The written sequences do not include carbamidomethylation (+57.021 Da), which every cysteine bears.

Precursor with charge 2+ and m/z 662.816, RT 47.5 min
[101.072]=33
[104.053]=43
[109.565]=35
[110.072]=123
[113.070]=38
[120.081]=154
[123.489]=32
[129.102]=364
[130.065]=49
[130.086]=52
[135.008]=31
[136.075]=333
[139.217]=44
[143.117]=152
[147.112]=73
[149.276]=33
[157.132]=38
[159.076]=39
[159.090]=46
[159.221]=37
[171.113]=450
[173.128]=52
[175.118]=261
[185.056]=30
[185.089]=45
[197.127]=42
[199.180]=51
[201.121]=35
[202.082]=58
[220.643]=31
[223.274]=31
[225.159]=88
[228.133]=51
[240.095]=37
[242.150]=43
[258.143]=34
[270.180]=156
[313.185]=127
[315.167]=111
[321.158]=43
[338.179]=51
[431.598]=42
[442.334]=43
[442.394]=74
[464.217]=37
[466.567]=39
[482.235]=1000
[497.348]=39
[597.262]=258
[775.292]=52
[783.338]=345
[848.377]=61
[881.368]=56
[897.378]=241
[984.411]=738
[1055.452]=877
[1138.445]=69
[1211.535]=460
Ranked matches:
1. IGVASNWDGSYR (confidence 99%)
Mods: none; Elemental formula: C58H85N17O19; Share of listed intensity explained: 71%; Cleavages seen: 10 of 11; Protein: Pallilysin beta barrel domain-containing protein (HMPREF9195_01620, A0AA87TEN5); Residues: 352-363; Neutral mass: 1323.617 Da; Order taken from the database: G9-S10
Fragment annotation: imm. Y (136.075), a2 (143.117), int(AS) (159.076), imm. W (159.090), b2 (171.113), y1 (175.118), int(SN) (202.082), int(GVA) (228.133), int(VAS) (258.143), b3 (270.180), int(GVAS) (315.167), y2-NH3 (321.158), y2 (338.179), y4 (482.235), y5 (597.262), y6 (783.338), y7 (897.378), y8 (984.411), y9 (1055.452), y11 (1211.535)

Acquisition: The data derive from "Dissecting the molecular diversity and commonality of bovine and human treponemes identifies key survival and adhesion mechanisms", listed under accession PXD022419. Sample conditions: material: cell pellet. Proteins were cut into peptides with trypsin. The spectra were recorded on Q Exactive.